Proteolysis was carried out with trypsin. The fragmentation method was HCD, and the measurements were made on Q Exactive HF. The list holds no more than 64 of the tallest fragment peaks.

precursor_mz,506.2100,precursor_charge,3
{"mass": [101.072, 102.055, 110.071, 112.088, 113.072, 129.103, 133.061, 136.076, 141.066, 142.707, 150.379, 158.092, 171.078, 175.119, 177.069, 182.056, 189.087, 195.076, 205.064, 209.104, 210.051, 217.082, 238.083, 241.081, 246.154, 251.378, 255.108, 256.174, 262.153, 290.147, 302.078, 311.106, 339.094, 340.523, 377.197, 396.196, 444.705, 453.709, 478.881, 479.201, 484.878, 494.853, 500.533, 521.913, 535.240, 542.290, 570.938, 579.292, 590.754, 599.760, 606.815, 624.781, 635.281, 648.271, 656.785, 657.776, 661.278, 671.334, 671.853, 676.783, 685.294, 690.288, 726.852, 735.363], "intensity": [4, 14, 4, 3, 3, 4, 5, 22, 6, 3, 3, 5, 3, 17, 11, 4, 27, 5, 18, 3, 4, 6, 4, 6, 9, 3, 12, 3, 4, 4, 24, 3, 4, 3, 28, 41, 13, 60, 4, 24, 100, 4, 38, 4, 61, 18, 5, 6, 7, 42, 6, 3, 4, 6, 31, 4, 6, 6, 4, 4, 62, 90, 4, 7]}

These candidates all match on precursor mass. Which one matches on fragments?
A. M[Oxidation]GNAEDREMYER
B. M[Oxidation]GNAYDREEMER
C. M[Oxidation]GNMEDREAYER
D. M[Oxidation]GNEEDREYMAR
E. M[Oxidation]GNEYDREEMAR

Select E (M[Oxidation]GNEYDREEMAR). b and y ion matches: 5 for A, 5 for B, 5 for C, 8 for D and 11 for E.

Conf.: high, 99%
Peaks accounted for: 484.878 precursor-CH4SO 3+ | 685.294 y11 2+ | 535.240 y8 2+ | 453.709 y7 2+ | 599.760 y9 2+ | 396.196 y6 2+ | 500.533 precursor-NH3 3+ | 656.785 y10 2+ | 377.197 y3 | 302.078 b3-NH3 | 136.076 Imm-Y | 205.064 b2 | 175.119 y1 | 102.055 Imm-E | 444.705 y7-H2O 2+ | 255.108 b3-CH4SO | 177.069 a2 | 246.154 y2 | 590.754 y9-H2O 2+ | 141.066 b2-CH4SO | 648.271 y10-NH3 2+ | 158.092 y1-NH3 | 635.281 y5 | 676.783 y11-NH3 2+ | 112.088 Imm-R-NH3